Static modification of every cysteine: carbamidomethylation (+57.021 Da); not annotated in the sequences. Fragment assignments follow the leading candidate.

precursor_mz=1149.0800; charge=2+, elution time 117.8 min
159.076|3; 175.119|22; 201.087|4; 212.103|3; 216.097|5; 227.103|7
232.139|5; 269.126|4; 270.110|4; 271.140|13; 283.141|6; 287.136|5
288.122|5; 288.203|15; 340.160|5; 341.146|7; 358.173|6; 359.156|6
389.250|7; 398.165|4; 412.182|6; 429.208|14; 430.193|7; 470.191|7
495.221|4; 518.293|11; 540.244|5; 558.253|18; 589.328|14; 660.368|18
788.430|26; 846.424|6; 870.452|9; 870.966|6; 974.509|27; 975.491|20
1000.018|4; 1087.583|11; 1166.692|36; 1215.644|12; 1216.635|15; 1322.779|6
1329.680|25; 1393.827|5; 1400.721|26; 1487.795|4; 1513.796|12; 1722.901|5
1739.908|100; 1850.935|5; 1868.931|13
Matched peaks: [(159.076, "internal SA"), (175.119, "y1"), (201.087, "internal AE"), (216.097, "internal QS"), (227.103, "internal EP"), (269.126, "internal AQS-H2O"), (271.140, "b3"), (287.136, "internal AQS"), (288.203, "y2"), (340.160, "b4-H2O"), (341.146, "b4-NH3"), (358.173, "b4"), (389.250, "y3"), (412.182, "b5-NH3"), (429.208, "b5"), (518.293, "y4"), (540.244, "b6-H2O"), (558.253, "b6"), (589.328, "y5"), (660.368, "y6"), (788.430, "y7"), (870.452, "y15 2+"), (974.509, "y8"), (1087.583, "y9"), (1215.644, "y10"), (1329.680, "y11"), (1400.721, "y12"), (1513.796, "y13"), (1722.901, "y15-NH3"), (1739.908, "y15"), (1850.935, "y16-H2O"), (1868.931, "y16")]
Best candidate: AAQSAEPELANQLWQAAETLR (high)
PTMs: none; Elemental formula: C99H157N29O34; Calculated mass: 2296.1448 Da; Precursor mass error: +0.3 ppm; Bond coverage: 17 of 20; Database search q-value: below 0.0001; From protein: 3-methylmercaptopropionyl-CoA dehydrogenase (Pden_0434, A1AZ54); Observed mass: 2296.145 Da; Order not shown by the fragments: A1-Q3, P7-E8

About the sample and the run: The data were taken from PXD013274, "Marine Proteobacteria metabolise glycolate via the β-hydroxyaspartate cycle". The sample is from Paracoccus denitrificans PD1222. The proteins were cleaved with trypsin. The mass spectrometer used for acquisition was Q Exactive.